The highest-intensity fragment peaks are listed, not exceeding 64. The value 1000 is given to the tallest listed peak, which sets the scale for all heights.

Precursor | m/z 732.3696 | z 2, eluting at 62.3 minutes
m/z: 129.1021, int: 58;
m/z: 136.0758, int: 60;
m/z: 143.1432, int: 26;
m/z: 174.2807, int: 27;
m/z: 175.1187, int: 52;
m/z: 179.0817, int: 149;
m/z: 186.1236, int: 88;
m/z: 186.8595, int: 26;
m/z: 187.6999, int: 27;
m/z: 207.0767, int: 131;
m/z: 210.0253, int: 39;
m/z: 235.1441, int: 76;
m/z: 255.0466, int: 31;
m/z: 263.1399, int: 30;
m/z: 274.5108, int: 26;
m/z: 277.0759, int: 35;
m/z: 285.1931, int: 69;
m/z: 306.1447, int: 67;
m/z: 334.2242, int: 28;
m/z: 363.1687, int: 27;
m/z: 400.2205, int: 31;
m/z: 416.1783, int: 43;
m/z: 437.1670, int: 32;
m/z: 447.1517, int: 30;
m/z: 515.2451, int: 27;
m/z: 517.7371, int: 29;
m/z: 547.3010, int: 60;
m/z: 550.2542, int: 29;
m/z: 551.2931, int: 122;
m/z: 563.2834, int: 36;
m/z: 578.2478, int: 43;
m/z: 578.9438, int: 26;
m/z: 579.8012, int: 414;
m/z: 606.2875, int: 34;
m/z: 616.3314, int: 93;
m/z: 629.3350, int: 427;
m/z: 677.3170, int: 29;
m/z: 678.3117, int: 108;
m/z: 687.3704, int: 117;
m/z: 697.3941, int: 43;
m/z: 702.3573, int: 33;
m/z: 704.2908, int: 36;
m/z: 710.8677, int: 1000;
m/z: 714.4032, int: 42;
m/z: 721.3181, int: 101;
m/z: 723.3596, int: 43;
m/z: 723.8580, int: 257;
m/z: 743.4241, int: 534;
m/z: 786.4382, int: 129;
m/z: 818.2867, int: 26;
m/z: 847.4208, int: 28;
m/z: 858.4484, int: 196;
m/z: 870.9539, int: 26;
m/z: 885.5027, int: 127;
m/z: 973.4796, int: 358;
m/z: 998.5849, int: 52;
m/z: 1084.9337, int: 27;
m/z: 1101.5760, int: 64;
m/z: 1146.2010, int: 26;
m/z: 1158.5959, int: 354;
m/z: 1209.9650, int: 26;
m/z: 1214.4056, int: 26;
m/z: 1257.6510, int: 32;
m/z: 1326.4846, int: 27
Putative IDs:
- (carb)-YVGKDDPVC(cam)IVR	0.80
Observed mass: 1462.725 Da
Peaks accounted for: y1 +R (175.12), y4 +C(cam)IV (547.30), y6 +PV (743.42), y7 +D (858.45), y8 +D (973.48), y9 +K (1101.58), y9++ (551.29), y10 +G (1158.60), y10++ (579.80), y11 +V (1257.65), y11++ (629.34), b1 +(carb)-Y (207.08), b2 +V (306.14), b3 +G (363.17), b5 +KD (606.29), b6 +D (721.32), b6-NH3 (704.29), a1 (179.08), parent-H2O++ (723.36), parent-NH3++ (723.86), internal GK (186.12), internal VGK (285.19), internal VGKD (400.22), internal GKDD (416.18), Imm-Y (136.08)

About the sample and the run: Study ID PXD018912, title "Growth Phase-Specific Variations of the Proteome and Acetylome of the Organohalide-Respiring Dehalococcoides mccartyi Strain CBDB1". Species: Dehalococcoides mccartyi CBDB1. Sample conditions: strain: CBDB1; material: cells; medium: carbonate-buffered synthetic medium with acetate, hydrogen and 1,2,3-trichlorobenzene. The sample was digested using trypsin.